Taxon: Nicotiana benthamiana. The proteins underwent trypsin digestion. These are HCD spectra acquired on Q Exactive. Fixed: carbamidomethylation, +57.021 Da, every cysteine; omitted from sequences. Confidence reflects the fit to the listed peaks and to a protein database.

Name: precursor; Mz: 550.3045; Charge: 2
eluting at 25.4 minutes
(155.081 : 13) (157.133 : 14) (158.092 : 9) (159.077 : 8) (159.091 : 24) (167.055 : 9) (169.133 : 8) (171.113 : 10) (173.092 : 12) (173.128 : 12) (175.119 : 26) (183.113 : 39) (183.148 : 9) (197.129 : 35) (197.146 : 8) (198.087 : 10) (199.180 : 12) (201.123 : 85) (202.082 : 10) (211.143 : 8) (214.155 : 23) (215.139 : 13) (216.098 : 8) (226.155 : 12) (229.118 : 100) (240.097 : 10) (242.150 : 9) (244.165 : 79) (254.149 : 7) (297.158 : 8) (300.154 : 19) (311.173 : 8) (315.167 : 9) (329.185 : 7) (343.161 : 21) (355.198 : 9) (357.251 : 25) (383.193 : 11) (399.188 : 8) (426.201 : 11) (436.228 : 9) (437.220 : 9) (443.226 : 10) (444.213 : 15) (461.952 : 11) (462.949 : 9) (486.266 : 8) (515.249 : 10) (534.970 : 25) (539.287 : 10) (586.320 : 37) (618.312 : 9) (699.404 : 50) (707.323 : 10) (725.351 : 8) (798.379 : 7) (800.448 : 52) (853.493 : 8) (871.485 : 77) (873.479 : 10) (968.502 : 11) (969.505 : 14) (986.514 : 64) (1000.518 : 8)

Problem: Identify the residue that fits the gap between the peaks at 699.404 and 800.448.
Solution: The gap equals 101.044 and corresponds to threonine (T), which has a residue mass of 101.048.

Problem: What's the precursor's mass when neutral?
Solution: Computed: 1098.594 Da. Method: (m/z − 1.00728) × 2.

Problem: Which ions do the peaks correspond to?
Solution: 229.12 is b2, 201.12 is a2, 244.17 is y2, 871.49 is y8, 986.51 is y9, 800.45 is y7, 699.40 is y6, 586.32 is y5, 197.13 is internal TL-H2O, 357.25 is y3, 343.16 is internal LND, 300.15 is b3, 155.08 is internal AT-H2O, 215.14 is internal TL, 226.16 is y2-H2O, 173.09 is internal AT, 383.19 is b4-H2O, 968.50 is y9-H2O, 183.15 is internal LP-CO, 725.35 is b7-H2O, 211.14 is internal LP

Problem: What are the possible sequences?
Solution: LDATLNDLPK
Reliability: 0.99

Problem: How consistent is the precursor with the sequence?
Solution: The theoretical m/z is 550.3033, which gives an error of +2.1 ppm.

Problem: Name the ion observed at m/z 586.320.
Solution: m/z 586.320 = y5; the last 5 residues (NDLPK), charge 1+.

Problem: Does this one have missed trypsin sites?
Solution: It has none.